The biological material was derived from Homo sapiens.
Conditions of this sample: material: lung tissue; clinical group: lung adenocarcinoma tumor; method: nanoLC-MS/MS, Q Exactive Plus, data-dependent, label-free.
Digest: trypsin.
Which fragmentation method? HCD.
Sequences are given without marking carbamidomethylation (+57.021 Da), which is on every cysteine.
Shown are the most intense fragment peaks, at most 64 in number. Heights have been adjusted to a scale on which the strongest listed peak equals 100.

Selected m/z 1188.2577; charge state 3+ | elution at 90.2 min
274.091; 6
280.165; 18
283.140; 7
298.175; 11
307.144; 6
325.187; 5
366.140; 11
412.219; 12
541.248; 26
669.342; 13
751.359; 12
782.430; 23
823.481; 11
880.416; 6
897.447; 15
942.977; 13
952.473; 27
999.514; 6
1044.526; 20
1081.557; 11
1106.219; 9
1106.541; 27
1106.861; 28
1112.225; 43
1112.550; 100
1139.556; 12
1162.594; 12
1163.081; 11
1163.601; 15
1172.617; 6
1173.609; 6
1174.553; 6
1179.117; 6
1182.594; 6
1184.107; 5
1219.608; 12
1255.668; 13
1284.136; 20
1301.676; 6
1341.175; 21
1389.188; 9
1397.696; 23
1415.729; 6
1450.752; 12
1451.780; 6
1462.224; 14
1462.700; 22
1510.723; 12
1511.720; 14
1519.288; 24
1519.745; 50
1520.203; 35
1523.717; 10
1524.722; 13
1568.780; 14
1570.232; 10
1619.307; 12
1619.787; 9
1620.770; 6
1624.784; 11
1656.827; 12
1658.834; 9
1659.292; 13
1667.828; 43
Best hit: NIPTVNENLENYYLEVNQLEKFDIKSFCK with an M+1 precursor (0.90)
Mods: only the fixed ones; Elemental formula: C160H245N39O51S; Theoretical neutral mass: 3560.7497 Da; Explained intensity: 58%; Backbone bonds with an ion: 19 of 28; From protein: Lumican (LUM, P51884); Species: Homo sapiens
Identified fragments:
ion	m/z
y27^3+i	1112.550
y27^2	1667.828
y27^3	1112.225
b10-H2O	1106.541
y4	541.248
y22^2	1397.696
y6	782.430
y20^2	1284.136
y8	1044.526
internal-PTV-H2O	280.165
y7	897.447
y25^2	1568.780
y23^2	1462.224
y27-NH3^2	1659.292
y15^2	942.977
y5	669.342
y13	1656.827
y19^2	1219.608
y18^2	1162.594
b7-NH3	751.359
y24-NH3^2	1510.723
y26^2	1619.307
internal-PTVN	412.219
internal-PTV	298.175
y22-NH3^2	1389.188
b27-NH3^2	1619.787
y27-H2O^2	1658.834
y2	307.144
y9	1172.617
y16^2	999.514
y10	1301.676
y7-NH3	880.416
b3	325.187